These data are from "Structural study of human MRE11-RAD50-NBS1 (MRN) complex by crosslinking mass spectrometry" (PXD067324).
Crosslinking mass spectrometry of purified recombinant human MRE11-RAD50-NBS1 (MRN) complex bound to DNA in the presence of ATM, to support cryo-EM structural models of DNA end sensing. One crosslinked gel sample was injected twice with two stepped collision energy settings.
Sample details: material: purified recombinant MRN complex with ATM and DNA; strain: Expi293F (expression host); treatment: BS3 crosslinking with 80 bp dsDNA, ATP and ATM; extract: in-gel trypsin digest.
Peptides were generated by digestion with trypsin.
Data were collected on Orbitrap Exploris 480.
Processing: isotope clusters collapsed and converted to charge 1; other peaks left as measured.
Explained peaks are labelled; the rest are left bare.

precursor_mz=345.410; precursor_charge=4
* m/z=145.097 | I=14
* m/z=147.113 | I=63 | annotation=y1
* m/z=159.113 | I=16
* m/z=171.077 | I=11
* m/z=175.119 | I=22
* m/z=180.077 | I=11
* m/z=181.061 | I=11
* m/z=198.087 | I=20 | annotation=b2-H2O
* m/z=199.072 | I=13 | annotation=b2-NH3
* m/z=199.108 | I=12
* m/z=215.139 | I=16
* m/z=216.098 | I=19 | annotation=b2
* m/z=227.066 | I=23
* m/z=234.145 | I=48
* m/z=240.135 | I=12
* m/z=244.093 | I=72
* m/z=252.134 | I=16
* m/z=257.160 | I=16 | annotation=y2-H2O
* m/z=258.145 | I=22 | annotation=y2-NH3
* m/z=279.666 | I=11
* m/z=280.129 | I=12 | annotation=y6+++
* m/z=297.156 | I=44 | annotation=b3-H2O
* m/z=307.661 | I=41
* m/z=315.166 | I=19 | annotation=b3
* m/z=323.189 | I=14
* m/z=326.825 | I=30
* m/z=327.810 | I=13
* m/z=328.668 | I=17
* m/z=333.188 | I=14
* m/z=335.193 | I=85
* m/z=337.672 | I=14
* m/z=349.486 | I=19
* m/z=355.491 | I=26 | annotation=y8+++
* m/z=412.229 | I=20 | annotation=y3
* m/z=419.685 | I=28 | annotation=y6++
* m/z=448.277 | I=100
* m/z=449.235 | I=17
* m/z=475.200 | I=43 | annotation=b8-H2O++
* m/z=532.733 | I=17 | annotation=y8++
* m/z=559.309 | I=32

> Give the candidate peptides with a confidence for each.
* QSVPEC[Carbamidomethyl]EHHQK: 0.99

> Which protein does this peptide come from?
Serine-protein kinase ATM (ATM, Q13315), residues 628 to 638.

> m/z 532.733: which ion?
m/z: 532.733 | Ion: y8++ | Description: the last 8 residues (PECEHHQK), charge 2+